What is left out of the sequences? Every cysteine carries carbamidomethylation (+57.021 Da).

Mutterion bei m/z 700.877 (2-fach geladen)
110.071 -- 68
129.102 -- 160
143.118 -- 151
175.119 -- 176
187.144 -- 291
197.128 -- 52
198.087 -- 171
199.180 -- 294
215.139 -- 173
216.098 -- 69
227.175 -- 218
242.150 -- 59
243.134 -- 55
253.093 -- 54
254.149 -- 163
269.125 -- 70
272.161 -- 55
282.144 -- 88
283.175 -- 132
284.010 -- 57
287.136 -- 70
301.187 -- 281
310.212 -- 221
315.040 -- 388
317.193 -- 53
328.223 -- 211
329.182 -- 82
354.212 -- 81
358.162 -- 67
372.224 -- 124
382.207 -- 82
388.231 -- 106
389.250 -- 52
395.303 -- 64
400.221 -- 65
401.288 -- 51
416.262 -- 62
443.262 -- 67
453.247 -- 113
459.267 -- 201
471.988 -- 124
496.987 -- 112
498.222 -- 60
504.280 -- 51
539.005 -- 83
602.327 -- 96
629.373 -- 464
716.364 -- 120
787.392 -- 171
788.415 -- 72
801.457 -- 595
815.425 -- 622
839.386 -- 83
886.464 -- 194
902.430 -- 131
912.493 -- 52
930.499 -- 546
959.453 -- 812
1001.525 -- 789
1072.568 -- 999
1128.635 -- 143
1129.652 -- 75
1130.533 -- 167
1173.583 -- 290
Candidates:
1. GTGIAAQ[Deamidated]TAGIAAAAR, 99%
Theoretical neutral mass: 1399.7419 Da
Explained intensity: 38%
Cleavages seen: 10 of 15
From protein: Small ribosomal subunit protein uS11m (MRPS11, P82912)
Residues: 123-138
What each peak is:
* 175.12 = y1+
* 317.19 = y3+
* 388.23 = y4+
* 459.27 = y5+
* 629.37 = y7+
* 801.46 = y9+
* 930.50 = y10+
* 1072.57 = y12+
* 216.10 = b3+
* 329.18 = b4+
* 400.22 = b5+
* 912.49 = y10-H2O+
* 198.09 = b3-H2O+
* 382.21 = b5-H2O+
* 453.25 = b6-H2O+
* 301.19 = a4+
* 372.22 = a5+
* 242.15 = int. GIA
* 254.15 = int. TGI-H2O
* 272.16 = int. TGI

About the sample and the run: The origin of the sample is Homo sapiens. Digestion was done with trypsin. Fragmentation was done with HCD.